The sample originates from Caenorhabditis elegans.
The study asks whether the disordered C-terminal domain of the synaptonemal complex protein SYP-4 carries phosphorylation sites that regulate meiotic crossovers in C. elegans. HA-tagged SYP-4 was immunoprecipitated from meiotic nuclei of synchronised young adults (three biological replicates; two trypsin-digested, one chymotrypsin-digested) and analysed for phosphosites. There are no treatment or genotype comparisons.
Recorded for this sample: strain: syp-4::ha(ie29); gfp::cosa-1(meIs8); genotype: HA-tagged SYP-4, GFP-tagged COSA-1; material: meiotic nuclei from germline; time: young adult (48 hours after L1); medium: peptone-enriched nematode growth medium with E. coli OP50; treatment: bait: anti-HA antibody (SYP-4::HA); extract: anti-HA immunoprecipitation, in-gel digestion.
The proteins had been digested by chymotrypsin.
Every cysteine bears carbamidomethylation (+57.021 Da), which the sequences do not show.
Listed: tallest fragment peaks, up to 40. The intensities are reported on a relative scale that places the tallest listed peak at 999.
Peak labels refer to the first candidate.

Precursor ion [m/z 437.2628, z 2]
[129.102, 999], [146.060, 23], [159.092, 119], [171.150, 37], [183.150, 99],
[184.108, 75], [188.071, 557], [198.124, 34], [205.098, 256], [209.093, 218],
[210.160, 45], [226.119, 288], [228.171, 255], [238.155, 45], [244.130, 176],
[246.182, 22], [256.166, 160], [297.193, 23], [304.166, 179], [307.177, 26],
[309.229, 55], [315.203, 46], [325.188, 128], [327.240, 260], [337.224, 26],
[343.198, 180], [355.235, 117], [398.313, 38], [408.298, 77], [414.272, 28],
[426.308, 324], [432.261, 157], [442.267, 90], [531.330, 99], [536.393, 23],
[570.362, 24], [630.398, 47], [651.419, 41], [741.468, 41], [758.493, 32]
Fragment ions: 205.098: y1 | 304.166: y2 | 432.261: y3 | 531.330: y4 | 630.398: y5 | 758.493: y6 | 244.130: b2 | 343.198: b3 | 442.267: b4 | 570.362: b5 | 741.468: y6-NH3 | 226.119: b2-H2O | 325.188: b3-H2O | 651.419: b6-H2O | 315.203: a3 | 414.272: a4 | 327.240: internal KVV | 426.308: internal VVKV | 159.092: imm. W
Best hit: DKVVKVW
Match confidence: 99%
PTMs: none; Formula: C42H68N10O10; Precursor mass error: -1.1 ppm; Share of listed intensity explained: 46%; Bonds covered: 6 of 6; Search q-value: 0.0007; Taxon: Caenorhabditis elegans; Precursor neutral mass: 872.511 Da; Order not fixed by the main ion series: none